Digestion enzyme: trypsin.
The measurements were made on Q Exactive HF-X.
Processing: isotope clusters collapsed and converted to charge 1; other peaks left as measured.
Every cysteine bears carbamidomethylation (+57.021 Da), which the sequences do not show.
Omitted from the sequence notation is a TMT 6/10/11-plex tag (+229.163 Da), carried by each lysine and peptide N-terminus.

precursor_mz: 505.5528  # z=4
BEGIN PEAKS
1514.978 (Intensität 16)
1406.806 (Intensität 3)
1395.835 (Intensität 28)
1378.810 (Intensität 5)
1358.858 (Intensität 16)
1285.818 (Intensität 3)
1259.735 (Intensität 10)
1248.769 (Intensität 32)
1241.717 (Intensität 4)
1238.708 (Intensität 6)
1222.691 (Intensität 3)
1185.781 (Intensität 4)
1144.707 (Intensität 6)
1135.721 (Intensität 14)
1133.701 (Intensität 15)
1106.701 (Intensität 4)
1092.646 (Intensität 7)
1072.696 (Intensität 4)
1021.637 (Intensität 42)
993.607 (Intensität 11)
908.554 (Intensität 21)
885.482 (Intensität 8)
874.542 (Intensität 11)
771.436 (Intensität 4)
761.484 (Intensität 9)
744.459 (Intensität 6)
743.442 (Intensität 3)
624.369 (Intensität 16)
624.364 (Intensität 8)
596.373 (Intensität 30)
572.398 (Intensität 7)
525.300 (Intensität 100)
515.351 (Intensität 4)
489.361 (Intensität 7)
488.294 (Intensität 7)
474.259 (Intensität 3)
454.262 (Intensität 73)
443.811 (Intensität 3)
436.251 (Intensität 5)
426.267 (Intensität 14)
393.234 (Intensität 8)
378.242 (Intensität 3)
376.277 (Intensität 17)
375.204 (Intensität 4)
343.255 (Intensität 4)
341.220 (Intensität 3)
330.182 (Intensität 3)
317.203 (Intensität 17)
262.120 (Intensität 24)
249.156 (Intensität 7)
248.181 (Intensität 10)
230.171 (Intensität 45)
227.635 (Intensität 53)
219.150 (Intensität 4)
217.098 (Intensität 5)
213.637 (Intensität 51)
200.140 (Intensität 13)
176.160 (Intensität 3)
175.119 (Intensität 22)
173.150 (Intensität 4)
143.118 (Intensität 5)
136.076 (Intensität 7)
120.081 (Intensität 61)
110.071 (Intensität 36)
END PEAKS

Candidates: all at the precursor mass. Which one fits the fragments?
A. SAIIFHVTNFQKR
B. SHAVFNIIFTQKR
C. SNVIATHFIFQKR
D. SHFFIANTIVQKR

B: SHAVFNIIFTQKR. Matched b and y fragment ions: 3 for A, 14 for B, 2 for C and 4 for D.

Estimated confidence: almost certain, 99%
Fragment ions: [(110.071, "immonium H"), (120.081, "immonium F"), (175.119, "y1"), (227.635, "b2^2"), (230.171, "intact tag"), (262.120, "int(FN)"), (317.203, "b1"), (341.220, "y6^3"), (375.204, "int(FNI)"), (426.267, "a2"), (436.251, "b2-18"), (454.262, "b2"), (515.351, "y2-17"), (525.300, "b3"), (596.373, "a4"), (624.364, "b4"), (743.442, "a5"), (744.459, "y4-17"), (761.484, "y4"), (771.436, "b5"), (885.482, "b6"), (908.554, "y5"), (1021.637, "y6"), (1248.769, "y8"), (1378.810, "y9-17"), (1395.835, "y9")]